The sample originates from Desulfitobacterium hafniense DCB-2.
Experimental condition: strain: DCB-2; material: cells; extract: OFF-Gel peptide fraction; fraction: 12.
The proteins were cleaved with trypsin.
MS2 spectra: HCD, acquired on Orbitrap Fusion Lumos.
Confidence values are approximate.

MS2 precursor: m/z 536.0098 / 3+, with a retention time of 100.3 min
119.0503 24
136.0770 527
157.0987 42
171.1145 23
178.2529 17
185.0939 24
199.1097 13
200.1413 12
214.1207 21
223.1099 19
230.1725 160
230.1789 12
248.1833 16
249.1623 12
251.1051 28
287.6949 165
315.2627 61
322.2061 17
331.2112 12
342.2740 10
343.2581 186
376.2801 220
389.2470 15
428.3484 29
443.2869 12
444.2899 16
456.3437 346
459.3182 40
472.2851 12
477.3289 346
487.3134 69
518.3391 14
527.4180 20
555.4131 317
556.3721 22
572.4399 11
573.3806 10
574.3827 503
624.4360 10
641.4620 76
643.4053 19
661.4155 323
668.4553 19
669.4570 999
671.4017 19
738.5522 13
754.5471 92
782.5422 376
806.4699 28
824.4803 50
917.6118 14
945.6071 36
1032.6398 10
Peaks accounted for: y1 +K(+229.16) 376.2801, y2 +T 477.3289, y3 +P 574.3827, y3++ 287.6949, y4 +S 661.4155, y4++ 331.2112, y5 +Y 824.4803, b1 +(+229.16)-I 343.2581, b2 +I 456.3437, b3 +V 555.4131, b4 +N 669.4570, b5 +L 782.5422, b6 +Y 945.6071, b7 +S 1032.6398, y2-H2O 459.3182, y3-H2O 556.3721, y4-H2O 643.4053, y4-H2O++ 322.2061, y5-H2O 806.4699, a1 315.2627, a2 428.3484, a3 527.4180, a4 641.4620, a5 754.5471, a6 917.6118, internal SP-CO 157.0987, internal PT-CO 171.1145, internal SP 185.0939, internal PT 199.1097, internal VN 214.1207, internal YS-CO 223.1099, internal YS 251.1051, Imm-Y 136.0770, whole tag 230.1725
Peptide matches:
  (+229.16)-IIVNLYSPTK(+229.16)	99%
Calculated monoisotopic mass: 1604.9907 Da; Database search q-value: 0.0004